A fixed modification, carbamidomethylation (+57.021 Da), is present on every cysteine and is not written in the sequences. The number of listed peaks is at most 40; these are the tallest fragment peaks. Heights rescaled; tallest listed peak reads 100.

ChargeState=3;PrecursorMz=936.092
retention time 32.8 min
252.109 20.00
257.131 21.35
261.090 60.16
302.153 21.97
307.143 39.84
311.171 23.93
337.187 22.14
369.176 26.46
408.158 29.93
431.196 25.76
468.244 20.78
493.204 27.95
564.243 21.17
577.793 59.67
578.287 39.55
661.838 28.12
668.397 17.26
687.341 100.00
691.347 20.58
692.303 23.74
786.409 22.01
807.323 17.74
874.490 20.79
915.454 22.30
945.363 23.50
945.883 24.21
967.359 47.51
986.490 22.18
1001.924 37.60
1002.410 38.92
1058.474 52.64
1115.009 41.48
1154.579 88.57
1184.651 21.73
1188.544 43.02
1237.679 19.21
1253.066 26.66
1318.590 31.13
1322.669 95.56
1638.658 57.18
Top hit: AVMEFLLLNHPVDCSICDQAGECK
Confidence: almost certain
Mods: only the fixed ones; Molecular formula: C118H188N32O39S4; Calculated monoisotopic mass: 2805.2594 Da; Share of listed intensity explained: 40%; Observed mass: 2805.254 Da
Matched peaks:
ion	m/z
b_3	302.153
y_2	307.143
internal MEF	408.158
b_4	431.196
y_4	493.204
y_5	564.243
b_6	691.347
y_6	692.303
y_7	807.323
y_8	967.359
y_17^2+	1001.924
y_18^2+	1058.474
y_19^2+	1115.009
y_20^2+	1188.544
y_21^2+	1253.066
y_22^2+	1318.590
y_14	1638.658

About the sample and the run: The sample was taken from Myxococcus xanthus. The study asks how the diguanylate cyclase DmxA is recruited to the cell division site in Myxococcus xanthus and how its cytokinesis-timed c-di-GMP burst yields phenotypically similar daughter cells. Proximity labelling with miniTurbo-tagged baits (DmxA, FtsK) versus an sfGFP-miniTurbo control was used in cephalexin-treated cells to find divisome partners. Sample details: material: cells; treatment: biotin 100 µM and cephalexin 35 µg/ml; time: 4 h; medium: 1% CTT liquid medium; extract: streptavidin enrichment of biotinylated proteins, on-bead tryptic digest. Enzyme used for proteolysis: trypsin. Instrument and fragmentation method: Orbitrap Exploris 480, HCD.